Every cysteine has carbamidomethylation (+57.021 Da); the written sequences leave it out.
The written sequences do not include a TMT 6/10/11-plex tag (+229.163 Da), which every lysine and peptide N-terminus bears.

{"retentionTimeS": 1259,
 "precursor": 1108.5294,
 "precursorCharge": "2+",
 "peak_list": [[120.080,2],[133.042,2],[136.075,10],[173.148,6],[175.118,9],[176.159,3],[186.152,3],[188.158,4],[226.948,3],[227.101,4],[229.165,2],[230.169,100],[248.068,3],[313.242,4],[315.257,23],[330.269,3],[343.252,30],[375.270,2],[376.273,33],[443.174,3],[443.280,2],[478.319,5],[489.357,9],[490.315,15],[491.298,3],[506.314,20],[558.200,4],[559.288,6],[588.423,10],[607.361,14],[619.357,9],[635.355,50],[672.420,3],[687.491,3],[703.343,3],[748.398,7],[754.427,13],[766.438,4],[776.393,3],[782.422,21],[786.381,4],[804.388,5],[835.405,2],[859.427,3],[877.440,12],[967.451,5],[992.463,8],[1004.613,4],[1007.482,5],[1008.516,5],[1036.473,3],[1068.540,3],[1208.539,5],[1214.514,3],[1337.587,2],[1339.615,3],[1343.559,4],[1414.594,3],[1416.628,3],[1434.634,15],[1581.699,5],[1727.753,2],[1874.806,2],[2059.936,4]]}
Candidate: IYEFPETDDEEENK
Chance of being right: 99%
Mods: only the fixed ones | Calculated mass: 2215.0574 Da | Share of listed intensity explained: 75% | Backbone bonds with an ion: 12 of 13
What each peak is:
120.080 → immonium F
136.075 → immonium Y
227.101 → internal PE
230.169 → cleaved tag
315.257 → a1
343.252 → b1
376.273 → y1
443.174 → internal PETD
478.319 → a2
490.315 → y2
506.314 → b2
558.200 → internal PETDD
607.361 → a3
619.357 → y3
635.355 → b3
748.398 → y4
754.427 → a4
782.422 → b4
859.427 → y5-H2O
877.440 → y5
992.463 → y6
1008.516 → b6
1208.539 → y8
1337.587 → y9
1339.615 → b9
1416.628 → y10-H2O
1434.634 → y10
1581.699 → y11

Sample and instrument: Digest: trypsin. Peptides were fragmented with HCD.